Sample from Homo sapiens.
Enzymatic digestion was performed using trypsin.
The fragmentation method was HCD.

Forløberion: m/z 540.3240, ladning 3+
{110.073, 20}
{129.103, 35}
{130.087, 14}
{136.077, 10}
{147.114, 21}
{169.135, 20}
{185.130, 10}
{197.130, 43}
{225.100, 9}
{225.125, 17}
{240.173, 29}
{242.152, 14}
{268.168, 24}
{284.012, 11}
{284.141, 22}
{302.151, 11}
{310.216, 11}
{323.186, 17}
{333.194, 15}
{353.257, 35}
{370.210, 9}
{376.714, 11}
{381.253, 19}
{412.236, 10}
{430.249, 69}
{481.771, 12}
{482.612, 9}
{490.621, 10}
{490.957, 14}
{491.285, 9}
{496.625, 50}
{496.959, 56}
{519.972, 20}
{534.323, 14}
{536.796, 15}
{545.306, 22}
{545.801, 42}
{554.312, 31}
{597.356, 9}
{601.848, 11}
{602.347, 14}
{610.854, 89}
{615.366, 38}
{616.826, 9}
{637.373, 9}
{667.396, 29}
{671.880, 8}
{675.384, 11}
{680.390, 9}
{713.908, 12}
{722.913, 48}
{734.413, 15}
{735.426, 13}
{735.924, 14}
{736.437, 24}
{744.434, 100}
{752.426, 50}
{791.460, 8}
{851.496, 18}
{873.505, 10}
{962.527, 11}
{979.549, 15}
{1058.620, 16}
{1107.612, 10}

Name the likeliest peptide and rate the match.
IATLLQQVHGKPWK
Probability: 99%

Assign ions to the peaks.
744.434 = y13-H2O++, 610.854 = y10++, 430.249 = y3, 752.426 = y6, 545.801 = y9-NH3++, 615.366 = y5, 129.103 = y1-H2O, 554.312 = y9++, 667.396 = y11++, 268.168 = b3-H2O, 284.141 = PW internal, 147.114 = y1, 110.073 = imm. H, 381.253 = b4-H2O, 851.496 = y7, 323.186 = HGK internal, 979.549 = y8, 333.194 = y2, 130.087 = y1-NH3, 534.323 = prec-H2O+++, 242.152 = LQ internal, 481.771 = y8-NH3++, 962.527 = y8-NH3, 376.714 = y6++, 412.236 = y3-H2O, 185.130 = b2, 1107.612 = y9, 370.210 = LQQ internal

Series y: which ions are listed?
y1, y2, y3, y5, y6, y7, y8, y9, y10 and y11.

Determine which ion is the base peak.
The ion y13-H2O++ accounts for m/z 744.434: the last 13 residues (ATLLQQVHGKPWK), charge 2+ after loss of water.

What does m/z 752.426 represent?
The peak at m/z 752.426 is assigned to y6, which represents the last 6 residues (HGKPWK), charge 1+.